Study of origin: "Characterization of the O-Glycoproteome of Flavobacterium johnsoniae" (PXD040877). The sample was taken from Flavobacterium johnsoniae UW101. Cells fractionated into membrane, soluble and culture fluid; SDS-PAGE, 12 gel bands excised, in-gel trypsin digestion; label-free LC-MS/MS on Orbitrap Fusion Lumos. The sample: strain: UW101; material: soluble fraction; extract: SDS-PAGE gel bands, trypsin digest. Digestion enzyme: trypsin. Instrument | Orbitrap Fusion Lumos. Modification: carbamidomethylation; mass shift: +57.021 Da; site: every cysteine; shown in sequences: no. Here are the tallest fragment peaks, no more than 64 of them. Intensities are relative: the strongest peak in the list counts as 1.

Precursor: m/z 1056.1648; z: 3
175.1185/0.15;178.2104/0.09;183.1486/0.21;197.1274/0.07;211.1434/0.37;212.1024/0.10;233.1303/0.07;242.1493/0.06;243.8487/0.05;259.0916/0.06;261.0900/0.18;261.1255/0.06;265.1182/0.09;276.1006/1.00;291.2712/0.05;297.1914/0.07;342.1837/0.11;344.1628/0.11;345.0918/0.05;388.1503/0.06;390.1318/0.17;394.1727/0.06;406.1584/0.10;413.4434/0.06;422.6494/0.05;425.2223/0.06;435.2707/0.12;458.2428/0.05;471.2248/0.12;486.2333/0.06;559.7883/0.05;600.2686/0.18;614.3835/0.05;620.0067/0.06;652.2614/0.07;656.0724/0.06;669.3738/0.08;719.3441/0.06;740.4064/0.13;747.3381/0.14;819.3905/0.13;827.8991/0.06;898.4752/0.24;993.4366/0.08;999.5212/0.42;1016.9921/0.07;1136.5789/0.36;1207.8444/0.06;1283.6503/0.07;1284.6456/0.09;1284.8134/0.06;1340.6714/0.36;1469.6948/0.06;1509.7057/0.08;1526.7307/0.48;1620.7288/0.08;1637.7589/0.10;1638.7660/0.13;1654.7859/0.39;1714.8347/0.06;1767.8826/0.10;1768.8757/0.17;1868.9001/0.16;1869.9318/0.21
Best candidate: GAM(ox)LPLMEEFYTIQGEGFHTGTAAYFIR, 98%
Modified residues: oxidation on M3 | Monoisotopic mass: 3165.4940 Da | Intensity explained: 79% | Source protein: 7-carboxy-7-deazaguanine synthase (queE, A5FMQ1) | Measured neutral mass: 3165.473 Da | Order taken from the database: G1-M3, L4-P5, L6-T12, G15-E16, G21-T22, A24-Y25, F26-I27
Annotation:
- 175.1185: y1
- 183.1486: internal LP-CO
- 211.1434: internal LP
- 212.1024: b3-CH4SO
- 233.1303: internal M(ox)L-CO
- 242.1493: internal IQ
- 259.0916: internal EE
- 261.0900: internal ME
- 261.1255: internal M(ox)L
- 265.1182: internal YT
- 276.1006: b3
- 342.1837: internal PLM
- 388.1503: internal EEF-H2O
- 390.1318: internal MEE
- 406.1584: internal EEF
- 435.2707: y3
- 458.2428: a5
- 471.2248: internal PLME
- 486.2333: b5
- 559.7883: y10-H2O++
- 600.2686: internal PLMEE
- 669.3738: y5
- 740.4064: y6
- 747.3381: internal PLMEEF
- 819.3905: y15-NH3++
- 827.8991: y15++
- 898.4752: y8
- 999.5212: y9
- 1136.5789: y10
- 1283.6503: y11
- 1284.6456: y11 isotope
- 1340.6714: y12
- 1509.7057: y14-NH3
- 1526.7307: y14
- 1637.7589: y15-NH3
- 1638.7660: y15-NH3 isotope
- 1654.7859: y15
- 1767.8826: y16
- 1768.8757: y16 isotope